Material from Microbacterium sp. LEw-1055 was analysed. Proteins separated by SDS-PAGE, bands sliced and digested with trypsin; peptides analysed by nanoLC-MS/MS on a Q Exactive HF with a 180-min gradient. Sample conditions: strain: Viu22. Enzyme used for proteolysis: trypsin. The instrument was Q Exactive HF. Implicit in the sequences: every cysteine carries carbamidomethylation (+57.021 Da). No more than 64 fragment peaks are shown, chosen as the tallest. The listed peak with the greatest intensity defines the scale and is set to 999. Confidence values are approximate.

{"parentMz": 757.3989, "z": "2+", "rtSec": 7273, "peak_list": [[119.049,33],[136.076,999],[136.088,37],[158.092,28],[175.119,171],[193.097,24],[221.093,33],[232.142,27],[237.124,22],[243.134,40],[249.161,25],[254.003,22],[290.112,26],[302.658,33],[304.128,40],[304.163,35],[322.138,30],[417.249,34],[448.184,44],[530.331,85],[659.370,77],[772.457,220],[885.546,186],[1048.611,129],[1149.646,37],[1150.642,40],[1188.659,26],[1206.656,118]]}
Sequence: SGYGTYLLEILER (0.99)
Precursor mass error: +0.6 ppm
Bonds covered: 10 of 12
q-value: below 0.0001
Protein match: Glucose-1-phosphate thymidylyltransferase (rfbA, A0A2T7WXP7)
Residues: 275-287
Observed mass: 1512.783 Da
Assignments: [(175.119, "y1"), (304.163, "y2"), (417.249, "y3"), (530.331, "y4"), (659.370, "y5"), (772.457, "y6"), (885.546, "y7"), (1048.611, "y8"), (1149.646, "y9"), (1206.656, "y10"), (158.092, "y1-NH3"), (1188.659, "y10-H2O"), (290.112, "b3-H2O"), (448.184, "b5-H2O"), (193.097, "int GY-CO"), (221.093, "int GY"), (243.134, "int LE"), (304.128, "int YGT-H2O"), (322.138, "int YGT"), (136.076, "immonium Y"), (1150.642, "y9 isotope")]